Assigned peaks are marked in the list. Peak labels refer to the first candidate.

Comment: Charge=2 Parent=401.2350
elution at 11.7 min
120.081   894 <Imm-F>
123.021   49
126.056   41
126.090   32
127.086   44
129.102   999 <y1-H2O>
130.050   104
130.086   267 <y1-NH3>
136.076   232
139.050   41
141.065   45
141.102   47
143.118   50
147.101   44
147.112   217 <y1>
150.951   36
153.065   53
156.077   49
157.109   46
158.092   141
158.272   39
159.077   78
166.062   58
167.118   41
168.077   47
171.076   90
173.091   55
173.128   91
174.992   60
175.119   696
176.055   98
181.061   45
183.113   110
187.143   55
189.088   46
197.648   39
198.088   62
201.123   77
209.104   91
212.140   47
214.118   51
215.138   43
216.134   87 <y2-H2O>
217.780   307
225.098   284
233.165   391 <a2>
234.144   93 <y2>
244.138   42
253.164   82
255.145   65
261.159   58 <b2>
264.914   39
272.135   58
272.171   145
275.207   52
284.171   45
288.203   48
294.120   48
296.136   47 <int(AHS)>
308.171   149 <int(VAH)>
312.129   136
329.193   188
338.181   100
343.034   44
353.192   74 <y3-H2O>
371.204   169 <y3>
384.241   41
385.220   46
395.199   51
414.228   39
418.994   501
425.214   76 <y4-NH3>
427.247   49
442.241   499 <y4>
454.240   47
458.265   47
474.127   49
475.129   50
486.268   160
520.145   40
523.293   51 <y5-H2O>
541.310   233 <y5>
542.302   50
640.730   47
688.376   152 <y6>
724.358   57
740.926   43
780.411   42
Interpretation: IFVAHSK
Posterior probability: 0.98
Mods: none
Molecular formula: C38H60N10O9
Calculated monoisotopic mass: 800.4545 Da
Backbone bonds with an ion: 6 of 6
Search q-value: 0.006
Measured neutral mass: 800.455 Da
Order not fixed by the main ion series: none

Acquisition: Biological source: Mus musculus. Enzyme used for proteolysis: trypsin. MS instrument: Q Exactive | fragmentation: HCD.